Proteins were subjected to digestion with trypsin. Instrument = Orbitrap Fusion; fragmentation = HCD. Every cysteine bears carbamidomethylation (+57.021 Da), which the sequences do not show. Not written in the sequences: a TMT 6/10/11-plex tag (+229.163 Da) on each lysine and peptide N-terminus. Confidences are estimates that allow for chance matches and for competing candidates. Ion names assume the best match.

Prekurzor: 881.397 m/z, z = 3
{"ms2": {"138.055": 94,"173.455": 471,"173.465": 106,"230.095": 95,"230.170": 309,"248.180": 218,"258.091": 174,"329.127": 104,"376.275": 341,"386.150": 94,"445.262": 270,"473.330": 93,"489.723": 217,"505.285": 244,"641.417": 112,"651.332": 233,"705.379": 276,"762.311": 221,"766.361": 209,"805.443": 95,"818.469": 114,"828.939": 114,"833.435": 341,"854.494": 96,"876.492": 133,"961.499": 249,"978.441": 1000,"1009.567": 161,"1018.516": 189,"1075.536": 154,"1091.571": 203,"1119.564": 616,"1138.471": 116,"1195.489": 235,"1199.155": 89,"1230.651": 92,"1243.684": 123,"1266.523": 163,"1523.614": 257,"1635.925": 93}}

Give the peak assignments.
230.095: internal-PC-28, 230.170: whole tag, 258.091: internal-PC, 329.127: internal-PCA, 376.275: y1, 386.150: internal-PCAG, 445.262: b2, 489.723: y6^2, 651.332: y3, 705.379: b4, 762.311: y11^2, 766.361: y4, 805.443: a5, 833.435: b5, 961.499: b6, 978.441: y6, 1018.516: b7, 1091.571: a8, 1119.564: b8, 1138.471: y7, 1195.489: y8, 1266.523: y9, 1523.614: y11

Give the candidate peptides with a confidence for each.
NTPYQQGTPCAGCPDDCDK
Reliability: secure

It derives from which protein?
Cysteine-rich secretory protein 2 (CRISP2, P16562), residues 180 to 198.